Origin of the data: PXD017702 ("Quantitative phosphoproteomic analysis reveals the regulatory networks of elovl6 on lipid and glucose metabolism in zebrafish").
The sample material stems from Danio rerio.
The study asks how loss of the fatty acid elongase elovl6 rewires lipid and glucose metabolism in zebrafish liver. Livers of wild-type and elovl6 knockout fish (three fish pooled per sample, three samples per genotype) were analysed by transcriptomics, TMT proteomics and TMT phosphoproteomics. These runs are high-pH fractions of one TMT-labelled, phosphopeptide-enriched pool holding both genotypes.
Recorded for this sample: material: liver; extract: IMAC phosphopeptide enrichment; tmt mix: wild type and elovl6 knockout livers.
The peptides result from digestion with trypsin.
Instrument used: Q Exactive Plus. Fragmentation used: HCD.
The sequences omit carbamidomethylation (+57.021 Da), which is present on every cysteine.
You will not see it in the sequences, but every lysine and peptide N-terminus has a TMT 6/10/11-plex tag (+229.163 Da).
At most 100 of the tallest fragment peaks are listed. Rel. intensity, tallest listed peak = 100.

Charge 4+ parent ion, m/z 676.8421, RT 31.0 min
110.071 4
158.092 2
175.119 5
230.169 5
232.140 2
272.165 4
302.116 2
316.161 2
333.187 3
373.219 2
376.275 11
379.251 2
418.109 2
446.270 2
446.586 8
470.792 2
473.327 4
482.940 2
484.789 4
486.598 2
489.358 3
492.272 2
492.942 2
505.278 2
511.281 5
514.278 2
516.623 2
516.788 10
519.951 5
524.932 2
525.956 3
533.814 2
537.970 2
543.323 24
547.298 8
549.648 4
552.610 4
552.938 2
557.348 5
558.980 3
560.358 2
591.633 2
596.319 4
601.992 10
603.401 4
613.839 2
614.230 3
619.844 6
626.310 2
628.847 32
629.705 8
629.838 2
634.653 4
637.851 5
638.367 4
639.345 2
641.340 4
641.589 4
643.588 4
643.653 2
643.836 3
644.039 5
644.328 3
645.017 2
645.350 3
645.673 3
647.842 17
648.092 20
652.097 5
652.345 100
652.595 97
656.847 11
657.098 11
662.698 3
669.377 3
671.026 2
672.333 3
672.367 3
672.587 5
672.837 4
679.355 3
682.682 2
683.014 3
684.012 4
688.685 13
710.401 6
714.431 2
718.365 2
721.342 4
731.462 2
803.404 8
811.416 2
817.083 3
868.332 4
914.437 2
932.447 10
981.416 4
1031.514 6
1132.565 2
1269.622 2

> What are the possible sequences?
* VVELNRGS[+79.9663]RDHTVEMEPLTGR | 0.99

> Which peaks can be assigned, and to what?
110.071	imm. H
158.092	y(1)-NH3+
175.119	y(1)+
230.169	tag ion
232.140	y(2)+
272.165	y(5)++
316.161	y(3)-NH3+
333.187	y(3)+
446.270	y(4)+
470.792	b(6)++
524.932	b(11)+++
533.814	b(8)-H3PO4++
543.323	y(5)+
557.348	b(3)+
591.633	b(13)+++
626.310	y(11)-H2O++
634.653	b(14)+++
652.345	prec-H3PO4++++
652.595	prec-H3PO4++++ iso1
669.377	b(10)-H3PO4++
672.333	prec-H2O++++
672.367	y(6)+
672.587	prec-NH3++++
672.837	prec-NH3++++ iso1
718.365	b(10)++
721.342	b(16)+++
803.404	y(7)+
914.437	y(8)-H2O+
932.447	y(8)+
1031.514	y(9)+
1132.565	y(10)+
1269.622	y(11)+

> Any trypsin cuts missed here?
2 found, after R6 and R9.